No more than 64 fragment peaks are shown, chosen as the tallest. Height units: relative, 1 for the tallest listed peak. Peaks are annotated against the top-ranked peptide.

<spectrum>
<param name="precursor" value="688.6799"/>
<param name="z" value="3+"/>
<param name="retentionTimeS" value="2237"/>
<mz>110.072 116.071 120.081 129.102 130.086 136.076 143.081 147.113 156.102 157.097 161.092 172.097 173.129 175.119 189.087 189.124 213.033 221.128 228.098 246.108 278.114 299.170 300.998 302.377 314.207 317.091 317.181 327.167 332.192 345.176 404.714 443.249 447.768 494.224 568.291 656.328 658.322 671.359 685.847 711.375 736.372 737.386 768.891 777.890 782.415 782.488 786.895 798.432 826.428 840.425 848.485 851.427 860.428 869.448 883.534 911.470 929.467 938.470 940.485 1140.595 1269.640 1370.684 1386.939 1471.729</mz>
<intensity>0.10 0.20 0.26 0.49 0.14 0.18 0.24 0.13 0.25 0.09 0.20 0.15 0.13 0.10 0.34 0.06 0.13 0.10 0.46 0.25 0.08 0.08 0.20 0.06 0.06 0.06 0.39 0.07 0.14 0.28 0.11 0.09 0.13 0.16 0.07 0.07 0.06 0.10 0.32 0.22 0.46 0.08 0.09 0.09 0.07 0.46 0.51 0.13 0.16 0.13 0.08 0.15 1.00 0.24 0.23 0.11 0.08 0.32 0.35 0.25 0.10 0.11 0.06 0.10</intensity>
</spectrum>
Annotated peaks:
ion	m/z
y1+ +K	147.11
y4+ +GGA	332.19
y7+ +HLE	711.38
y8+ +A	782.42
y9+ +S	869.45
y10+ +A	940.49
y11+ +K(lac)	1140.60
y12+ +E	1269.64
y13+ +T	1370.68
y13++	685.85
y14+ +T	1471.73
y14++	736.37
y15++ +T	786.90
y16++ +F	860.43
y18++ +GV	938.47
b2+ +ST	189.09
b3+ +G	246.11
b4+ +V	345.18
y1-H2O+	129.10
y1-NH3+	130.09
y9-H2O+	851.43
y15-H2O++	777.89
y18-H2O++	929.47
b3-H2O+	228.10
b4-H2O+	327.17
a2+	161.09
a4+	317.18
int GV	157.10
H immonium	110.07
F immonium	120.08
Best hit: STGVFTTTEK(lac)ASAHLEGGAK
Match probability: 90%
Modified residues: lactylation on K10
Share of listed intensity explained: 64%
Backbone bonds with an ion: 14 of 19
Protein: Glyceraldehyde-3-phosphate dehydrogenase (LOC113206897, A0A6J1SCP8)
Protein positions: 95-114
Precursor neutral mass: 2063.018 Da
Residues the ladder does not order: S1-T2, H14-E16, G17-A19

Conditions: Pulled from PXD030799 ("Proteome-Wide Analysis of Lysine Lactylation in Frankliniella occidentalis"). Material from Frankliniella sp. BIOUG14947-G11 was analysed. Recorded for this sample: material: whole insect; extract: anti-lactyllysine immunoaffinity enrichment. For digestion, trypsin was used. Instrument = Q Exactive HF; fragmentation = HCD.